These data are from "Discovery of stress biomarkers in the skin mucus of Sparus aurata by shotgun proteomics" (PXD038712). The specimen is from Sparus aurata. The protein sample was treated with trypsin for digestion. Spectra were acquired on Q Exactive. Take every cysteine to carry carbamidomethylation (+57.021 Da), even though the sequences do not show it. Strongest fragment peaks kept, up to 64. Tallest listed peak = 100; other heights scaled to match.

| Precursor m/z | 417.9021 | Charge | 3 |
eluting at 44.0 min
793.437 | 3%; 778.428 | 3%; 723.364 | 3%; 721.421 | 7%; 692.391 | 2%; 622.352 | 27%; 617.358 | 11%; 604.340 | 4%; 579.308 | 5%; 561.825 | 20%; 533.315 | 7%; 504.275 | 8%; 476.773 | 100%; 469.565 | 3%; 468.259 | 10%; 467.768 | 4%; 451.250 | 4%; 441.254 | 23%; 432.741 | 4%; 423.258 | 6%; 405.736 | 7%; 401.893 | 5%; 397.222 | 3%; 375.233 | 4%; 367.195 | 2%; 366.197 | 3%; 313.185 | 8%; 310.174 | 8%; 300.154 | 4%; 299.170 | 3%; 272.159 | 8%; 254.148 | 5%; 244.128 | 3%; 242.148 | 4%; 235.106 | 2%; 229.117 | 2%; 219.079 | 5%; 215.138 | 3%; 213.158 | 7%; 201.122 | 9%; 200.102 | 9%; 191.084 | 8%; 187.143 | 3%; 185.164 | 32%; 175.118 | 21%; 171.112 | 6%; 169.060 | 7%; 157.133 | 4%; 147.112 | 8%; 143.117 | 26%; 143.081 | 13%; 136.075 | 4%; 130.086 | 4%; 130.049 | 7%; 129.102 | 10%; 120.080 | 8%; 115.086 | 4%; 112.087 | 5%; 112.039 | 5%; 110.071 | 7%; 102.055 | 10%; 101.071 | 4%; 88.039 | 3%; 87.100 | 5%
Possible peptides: {"[+42.0106]-SGIAATLQHRR": 0.99}
Mods: acetylation on the N-terminus | Chemical formula: C52H90N20O16 | Theoretical neutral mass: 1250.6844 Da | Mass error: +0.1 ppm | Bonds covered: 6 of 10 | Source protein: Calpain-2 catalytic subunit (LOC115597147, A0A671YMV5) | Location: 2-12 | Organism: Sparus aurata | Precursor neutral mass: 1250.684 Da | Order not fixed by the main ion series: T6-R10
Fragment ions: y(8)^2+ = 476.773, internal GI-28 = 143.117, y(7)^2+ = 441.254, y(1) = 175.118, y(10)^2+ = 561.825, internal AA = 143.081, a(1) = 102.055, y(8)-17^2+ = 468.259, internal GIAA = 313.185, a(3) = 272.159, immonium H = 110.071, b(1) = 130.049, y(6)^2+ = 405.736, y(9)^2+ = 533.315, b(2)-18 = 169.060, internal GI = 171.112, y(4)-17 = 579.308, immonium R-17 = 112.087, b(3) = 300.154, y(8)-18^2+ = 467.768, internal AA-28 = 115.086, y(3)-17 = 451.250, y(7)-17^2+ = 432.741, internal LQ = 242.148, immonium Q = 101.071, internal AAT = 244.128, y(6)-17^2+ = 397.222, internal TL = 215.138, internal TL-28 = 187.143, y(6)-17 = 793.437, y(5)-17 = 692.391